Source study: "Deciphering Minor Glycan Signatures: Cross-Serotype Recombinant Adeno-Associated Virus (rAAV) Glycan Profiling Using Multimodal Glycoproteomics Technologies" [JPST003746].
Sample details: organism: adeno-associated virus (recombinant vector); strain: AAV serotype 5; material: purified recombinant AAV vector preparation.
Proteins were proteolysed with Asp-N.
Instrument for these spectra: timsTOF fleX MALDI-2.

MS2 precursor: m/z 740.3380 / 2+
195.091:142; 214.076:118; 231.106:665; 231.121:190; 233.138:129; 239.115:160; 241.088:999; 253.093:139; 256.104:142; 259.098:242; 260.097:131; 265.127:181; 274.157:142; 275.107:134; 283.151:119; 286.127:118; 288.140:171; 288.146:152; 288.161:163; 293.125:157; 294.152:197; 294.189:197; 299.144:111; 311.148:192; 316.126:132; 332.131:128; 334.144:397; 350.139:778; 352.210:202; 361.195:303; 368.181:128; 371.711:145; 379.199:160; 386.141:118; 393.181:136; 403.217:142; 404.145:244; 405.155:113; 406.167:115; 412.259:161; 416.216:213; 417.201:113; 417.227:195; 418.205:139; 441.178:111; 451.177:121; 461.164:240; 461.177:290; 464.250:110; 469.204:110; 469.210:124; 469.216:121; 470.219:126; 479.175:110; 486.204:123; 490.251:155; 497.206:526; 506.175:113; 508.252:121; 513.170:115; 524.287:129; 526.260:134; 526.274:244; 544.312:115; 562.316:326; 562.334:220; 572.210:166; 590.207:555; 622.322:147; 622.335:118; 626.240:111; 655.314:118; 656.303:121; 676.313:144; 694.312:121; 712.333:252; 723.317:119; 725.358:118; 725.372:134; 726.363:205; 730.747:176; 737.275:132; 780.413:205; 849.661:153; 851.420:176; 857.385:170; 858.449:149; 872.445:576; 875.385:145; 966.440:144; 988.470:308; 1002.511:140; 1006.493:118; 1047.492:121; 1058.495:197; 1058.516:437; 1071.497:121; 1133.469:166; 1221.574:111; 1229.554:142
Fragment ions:
562.316  y5
725.372  y6
872.445  y7
1058.516  y9
1221.574  y10
479.175  b4
1133.469  b9
416.216  y4-H2O
417.201  y4-NH3
544.312  y5-H2O
404.145  b3-H2O
461.164  b4-H2O
590.207  b5-H2O
737.275  b6-H2O
451.177  a4
Best candidate: EEYGEFYKSLTN [99%]
Chemical formula: C67H94N14O24; Intensity explained: 19%; Cleavages seen: 7 of 11; Specificity: one end was not made by the enzyme; Residues the ladder does not order: K8-S9, L10-N12